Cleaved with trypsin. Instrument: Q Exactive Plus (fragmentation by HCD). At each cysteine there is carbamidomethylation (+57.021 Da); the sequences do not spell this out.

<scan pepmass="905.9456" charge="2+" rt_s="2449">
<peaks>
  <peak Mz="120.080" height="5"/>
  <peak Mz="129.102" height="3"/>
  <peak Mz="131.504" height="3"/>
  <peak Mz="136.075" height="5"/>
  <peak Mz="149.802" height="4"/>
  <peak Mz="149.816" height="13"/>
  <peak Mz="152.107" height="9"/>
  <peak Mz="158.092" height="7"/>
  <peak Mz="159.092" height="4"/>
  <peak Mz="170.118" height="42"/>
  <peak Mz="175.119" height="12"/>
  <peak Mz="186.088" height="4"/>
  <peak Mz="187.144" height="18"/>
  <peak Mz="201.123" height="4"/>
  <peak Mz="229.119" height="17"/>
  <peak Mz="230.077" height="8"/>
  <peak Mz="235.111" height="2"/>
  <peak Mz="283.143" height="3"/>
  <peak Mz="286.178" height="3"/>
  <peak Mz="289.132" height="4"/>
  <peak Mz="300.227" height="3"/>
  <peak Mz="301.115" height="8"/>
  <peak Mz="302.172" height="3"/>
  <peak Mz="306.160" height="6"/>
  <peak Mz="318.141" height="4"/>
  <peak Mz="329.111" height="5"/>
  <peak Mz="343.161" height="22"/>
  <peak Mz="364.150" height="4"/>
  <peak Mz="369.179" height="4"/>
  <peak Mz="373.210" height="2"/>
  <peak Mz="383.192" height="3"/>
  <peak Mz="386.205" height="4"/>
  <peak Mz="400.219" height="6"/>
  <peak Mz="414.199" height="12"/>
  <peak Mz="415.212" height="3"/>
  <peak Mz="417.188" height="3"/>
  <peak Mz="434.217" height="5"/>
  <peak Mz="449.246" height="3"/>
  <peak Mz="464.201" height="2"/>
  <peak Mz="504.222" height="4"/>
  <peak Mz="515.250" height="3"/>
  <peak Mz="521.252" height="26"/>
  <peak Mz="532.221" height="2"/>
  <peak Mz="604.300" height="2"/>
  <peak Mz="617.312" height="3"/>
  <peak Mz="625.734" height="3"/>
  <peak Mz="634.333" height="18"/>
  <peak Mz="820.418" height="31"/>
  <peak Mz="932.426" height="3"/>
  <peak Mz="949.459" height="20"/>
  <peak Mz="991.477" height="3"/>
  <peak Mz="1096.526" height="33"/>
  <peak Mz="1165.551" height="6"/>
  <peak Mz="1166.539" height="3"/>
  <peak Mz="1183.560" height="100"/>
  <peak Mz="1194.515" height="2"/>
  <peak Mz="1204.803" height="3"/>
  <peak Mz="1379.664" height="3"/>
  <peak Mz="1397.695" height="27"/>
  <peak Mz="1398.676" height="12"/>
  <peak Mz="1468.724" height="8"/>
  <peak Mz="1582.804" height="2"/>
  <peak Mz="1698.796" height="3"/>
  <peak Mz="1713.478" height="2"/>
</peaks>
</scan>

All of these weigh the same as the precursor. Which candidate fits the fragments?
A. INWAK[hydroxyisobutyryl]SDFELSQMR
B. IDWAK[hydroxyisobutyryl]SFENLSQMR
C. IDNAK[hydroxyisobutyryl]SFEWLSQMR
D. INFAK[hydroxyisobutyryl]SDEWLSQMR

Candidate C. Matches (b and y ions) = 6 for A, 6 for B, 15 for C and 8 for D.

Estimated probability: 0.90
Peaks accounted for:
  175.119 y1 +R
  306.160 y2 +M
  434.217 y3 +Q
  521.252 y4 +S
  634.333 y5 +L
  820.418 y6 +W
  949.459 y7 +E
  1096.526 y8 +F
  1183.560 y9 +S
  1397.695 y10 +K[hydroxyisobutyryl]
  1468.724 y11 +A
  229.119 b2 +ID
  343.161 b3 +N
  414.199 b4 +A
  991.477 b8
  158.092 y1-17
  289.132 y2-17
  417.188 y3-17
  504.222 y4-17
  617.312 y5-17
  932.426 y7-17
  1165.551 y9-18
  1166.539 y9-17
  201.123 a2
  386.205 a4
  186.088 internal NA
  230.077 internal DN
  286.178 internal AK[hydroxyisobutyryl]
  301.115 internal DNA
  302.172 internal K[hydroxyisobutyryl]S
  364.150 internal SFE
  373.210 internal AK[hydroxyisobutyryl]S
  400.219 internal NAK[hydroxyisobutyryl]
  515.250 internal DNAK[hydroxyisobutyryl]
  120.080 Imm-F
  159.092 Imm-W